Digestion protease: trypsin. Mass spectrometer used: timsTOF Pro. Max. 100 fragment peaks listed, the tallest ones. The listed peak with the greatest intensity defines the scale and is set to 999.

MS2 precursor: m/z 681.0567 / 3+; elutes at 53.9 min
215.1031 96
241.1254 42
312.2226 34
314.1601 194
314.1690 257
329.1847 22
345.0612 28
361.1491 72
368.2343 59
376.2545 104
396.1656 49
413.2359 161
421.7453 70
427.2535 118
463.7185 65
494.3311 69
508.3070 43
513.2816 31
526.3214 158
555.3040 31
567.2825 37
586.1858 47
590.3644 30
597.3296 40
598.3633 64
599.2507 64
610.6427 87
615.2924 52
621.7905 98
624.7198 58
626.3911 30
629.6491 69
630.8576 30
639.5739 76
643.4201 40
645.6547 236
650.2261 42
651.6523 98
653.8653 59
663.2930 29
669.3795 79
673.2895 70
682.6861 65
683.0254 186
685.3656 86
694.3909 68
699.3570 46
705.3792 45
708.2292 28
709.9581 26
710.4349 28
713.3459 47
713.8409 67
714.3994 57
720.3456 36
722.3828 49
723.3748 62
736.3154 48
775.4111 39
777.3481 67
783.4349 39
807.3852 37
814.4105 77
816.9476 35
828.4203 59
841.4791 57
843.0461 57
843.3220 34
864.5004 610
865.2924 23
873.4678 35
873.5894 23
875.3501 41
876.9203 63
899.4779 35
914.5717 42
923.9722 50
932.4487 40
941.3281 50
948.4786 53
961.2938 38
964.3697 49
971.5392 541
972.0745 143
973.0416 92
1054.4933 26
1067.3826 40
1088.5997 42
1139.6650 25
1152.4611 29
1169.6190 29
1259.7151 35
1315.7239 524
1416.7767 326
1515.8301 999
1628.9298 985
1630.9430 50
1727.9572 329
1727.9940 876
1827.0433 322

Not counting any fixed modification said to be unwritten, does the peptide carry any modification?
No, there is none to report.

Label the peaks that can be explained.
215.1031  b2
314.1690  b3
329.1847  int TGGL
376.2545  y3
413.2359  b4
427.2535  int DVVI
508.3070  b5-H2O
526.3214  b5
705.3792  y6
775.4111  b16-NH3++
864.5004  y17++
971.5392  y19++
1088.5997  y10
1315.7239  y13
1416.7767  y14
1515.8301  y15
1628.9298  y16
1727.9940  y17
1827.0433  y18

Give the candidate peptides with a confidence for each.
VDVVIVTGGLGPTKDDVTKK
Confidence: 99%

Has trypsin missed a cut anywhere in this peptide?
missed=2; after K14 and K19.